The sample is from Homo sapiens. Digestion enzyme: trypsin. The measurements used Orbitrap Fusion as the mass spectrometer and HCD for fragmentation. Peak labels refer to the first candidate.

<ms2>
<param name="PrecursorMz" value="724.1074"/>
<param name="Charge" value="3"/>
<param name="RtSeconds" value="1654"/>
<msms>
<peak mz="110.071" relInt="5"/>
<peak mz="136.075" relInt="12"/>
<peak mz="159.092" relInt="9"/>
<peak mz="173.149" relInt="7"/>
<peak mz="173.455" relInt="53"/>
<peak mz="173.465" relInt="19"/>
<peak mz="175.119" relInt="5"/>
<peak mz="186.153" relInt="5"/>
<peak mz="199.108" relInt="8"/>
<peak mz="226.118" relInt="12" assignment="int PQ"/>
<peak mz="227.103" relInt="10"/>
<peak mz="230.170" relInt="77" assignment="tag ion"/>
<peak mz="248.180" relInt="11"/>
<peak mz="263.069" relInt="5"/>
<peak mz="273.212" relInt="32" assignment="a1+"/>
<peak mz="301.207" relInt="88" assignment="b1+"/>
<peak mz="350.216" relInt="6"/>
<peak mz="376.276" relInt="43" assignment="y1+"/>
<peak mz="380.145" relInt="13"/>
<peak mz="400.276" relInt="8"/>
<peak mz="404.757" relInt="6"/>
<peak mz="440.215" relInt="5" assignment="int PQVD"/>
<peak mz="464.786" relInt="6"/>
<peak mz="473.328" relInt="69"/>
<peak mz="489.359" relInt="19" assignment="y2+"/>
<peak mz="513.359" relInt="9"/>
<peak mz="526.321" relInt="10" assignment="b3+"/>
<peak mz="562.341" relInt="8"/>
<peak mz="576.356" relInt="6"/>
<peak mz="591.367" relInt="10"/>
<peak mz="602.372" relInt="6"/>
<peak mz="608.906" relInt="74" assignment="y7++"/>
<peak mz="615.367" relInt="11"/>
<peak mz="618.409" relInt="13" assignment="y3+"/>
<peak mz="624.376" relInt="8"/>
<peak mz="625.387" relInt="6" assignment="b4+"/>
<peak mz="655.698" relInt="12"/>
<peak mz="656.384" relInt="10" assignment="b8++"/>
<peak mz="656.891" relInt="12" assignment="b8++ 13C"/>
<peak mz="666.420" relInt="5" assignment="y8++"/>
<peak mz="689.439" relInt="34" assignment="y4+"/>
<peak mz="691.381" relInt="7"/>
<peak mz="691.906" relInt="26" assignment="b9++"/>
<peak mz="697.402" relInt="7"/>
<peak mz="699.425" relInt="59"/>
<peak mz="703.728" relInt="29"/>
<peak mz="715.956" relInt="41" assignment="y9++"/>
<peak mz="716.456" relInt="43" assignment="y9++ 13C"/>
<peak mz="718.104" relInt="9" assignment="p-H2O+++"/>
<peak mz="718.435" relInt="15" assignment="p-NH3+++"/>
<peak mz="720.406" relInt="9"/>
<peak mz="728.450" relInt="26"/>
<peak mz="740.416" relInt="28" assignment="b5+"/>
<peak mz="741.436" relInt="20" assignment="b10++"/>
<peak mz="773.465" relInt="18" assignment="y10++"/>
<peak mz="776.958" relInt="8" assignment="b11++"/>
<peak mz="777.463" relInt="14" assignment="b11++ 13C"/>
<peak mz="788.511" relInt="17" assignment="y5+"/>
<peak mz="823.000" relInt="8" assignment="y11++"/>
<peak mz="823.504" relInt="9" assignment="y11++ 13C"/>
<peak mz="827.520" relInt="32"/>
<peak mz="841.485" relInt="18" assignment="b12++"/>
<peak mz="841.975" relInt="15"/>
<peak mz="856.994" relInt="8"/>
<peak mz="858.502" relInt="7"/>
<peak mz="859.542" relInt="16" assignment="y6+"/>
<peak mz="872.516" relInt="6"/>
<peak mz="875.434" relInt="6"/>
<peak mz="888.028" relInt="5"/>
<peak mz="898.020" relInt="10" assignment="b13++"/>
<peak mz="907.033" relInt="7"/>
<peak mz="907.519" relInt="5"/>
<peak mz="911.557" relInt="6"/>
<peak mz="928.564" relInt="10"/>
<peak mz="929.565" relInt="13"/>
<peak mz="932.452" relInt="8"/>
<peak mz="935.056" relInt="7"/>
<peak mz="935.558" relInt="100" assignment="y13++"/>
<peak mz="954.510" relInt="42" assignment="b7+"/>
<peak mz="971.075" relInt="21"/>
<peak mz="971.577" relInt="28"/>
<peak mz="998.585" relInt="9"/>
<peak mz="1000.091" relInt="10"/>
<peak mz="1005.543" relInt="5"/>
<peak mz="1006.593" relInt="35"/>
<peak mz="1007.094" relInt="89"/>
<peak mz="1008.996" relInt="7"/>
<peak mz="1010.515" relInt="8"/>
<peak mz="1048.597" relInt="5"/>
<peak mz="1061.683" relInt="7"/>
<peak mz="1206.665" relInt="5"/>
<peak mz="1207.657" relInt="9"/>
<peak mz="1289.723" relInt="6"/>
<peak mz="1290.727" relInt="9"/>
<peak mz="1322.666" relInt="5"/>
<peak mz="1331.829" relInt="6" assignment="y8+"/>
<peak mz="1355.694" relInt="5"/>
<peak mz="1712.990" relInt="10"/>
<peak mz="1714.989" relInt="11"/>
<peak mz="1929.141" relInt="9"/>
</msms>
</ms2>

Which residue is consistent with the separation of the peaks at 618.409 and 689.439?
For a gap of 71.030, the match is alanine (A), with residue mass 71.037.

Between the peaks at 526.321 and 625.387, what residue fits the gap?
Here the gap is 99.066, a match for valine (V) with its residue mass of 99.068.

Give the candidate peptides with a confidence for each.
[+229.1629]-APQVDVDK[+229.1629]AVAELK[+229.1629] (0.99)